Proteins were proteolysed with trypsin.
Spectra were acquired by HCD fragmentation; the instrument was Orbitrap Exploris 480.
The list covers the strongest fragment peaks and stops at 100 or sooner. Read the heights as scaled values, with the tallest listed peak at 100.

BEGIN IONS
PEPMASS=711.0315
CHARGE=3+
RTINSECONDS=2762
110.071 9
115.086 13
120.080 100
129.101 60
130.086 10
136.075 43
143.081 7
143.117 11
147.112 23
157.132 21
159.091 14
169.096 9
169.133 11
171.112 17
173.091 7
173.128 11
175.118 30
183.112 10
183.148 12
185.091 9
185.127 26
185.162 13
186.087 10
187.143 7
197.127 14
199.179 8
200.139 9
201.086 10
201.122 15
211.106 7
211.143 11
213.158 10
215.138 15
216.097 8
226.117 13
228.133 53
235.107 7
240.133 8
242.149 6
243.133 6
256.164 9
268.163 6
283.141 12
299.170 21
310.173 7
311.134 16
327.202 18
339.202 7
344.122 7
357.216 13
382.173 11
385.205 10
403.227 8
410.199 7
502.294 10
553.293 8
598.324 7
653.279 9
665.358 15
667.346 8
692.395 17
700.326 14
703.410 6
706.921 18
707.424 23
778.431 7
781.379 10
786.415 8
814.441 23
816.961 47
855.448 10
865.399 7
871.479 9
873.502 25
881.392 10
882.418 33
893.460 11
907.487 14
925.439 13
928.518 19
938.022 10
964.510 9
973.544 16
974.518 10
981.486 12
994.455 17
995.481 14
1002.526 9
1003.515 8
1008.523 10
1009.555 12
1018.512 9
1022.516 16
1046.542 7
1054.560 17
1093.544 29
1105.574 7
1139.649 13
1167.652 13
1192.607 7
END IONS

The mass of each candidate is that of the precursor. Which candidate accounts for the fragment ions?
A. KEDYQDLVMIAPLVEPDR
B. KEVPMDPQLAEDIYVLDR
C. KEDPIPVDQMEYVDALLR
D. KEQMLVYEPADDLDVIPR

B (KEVPMDPQLAEDIYVLDR). Ion types: b and y; matched: 2 for A, 11 for B, 2 for C and 1 for D.

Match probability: 0.99
Interpreted peaks: y1 175.118 | y3 403.227 | y4 502.294 | y5 665.358 | y6 778.431 | y7 893.460 | y8 1022.516 | y9 1093.544 | b3 357.216 | b6 700.326 | b8 925.439 | y4-NH3^2+ 243.133 | b2-H2O 240.133 | b3-H2O 339.202 | Imm-Y 136.075